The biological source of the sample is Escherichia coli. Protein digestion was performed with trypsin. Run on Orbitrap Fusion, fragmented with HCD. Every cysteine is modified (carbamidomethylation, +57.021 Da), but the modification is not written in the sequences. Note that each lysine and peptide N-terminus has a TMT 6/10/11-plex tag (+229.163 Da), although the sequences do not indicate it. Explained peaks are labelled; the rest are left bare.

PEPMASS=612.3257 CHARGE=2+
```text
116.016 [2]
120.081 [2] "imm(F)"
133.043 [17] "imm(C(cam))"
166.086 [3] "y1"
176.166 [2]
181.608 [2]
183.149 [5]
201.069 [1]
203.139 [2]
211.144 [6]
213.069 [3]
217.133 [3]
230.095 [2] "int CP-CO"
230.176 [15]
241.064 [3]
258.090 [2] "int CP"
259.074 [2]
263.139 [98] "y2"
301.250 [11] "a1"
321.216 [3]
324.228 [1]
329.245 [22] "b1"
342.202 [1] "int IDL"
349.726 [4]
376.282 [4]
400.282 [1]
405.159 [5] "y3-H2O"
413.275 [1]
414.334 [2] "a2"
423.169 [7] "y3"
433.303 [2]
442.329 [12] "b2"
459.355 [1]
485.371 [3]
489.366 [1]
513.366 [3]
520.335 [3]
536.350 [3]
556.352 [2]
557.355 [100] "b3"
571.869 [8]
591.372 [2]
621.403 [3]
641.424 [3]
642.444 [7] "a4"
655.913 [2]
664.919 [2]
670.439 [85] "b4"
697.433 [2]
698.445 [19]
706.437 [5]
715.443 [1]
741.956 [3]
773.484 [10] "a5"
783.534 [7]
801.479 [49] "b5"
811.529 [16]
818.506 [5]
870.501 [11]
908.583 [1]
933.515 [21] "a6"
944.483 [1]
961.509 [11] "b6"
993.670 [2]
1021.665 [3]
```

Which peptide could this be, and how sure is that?
#1 VIDLMCPF: secure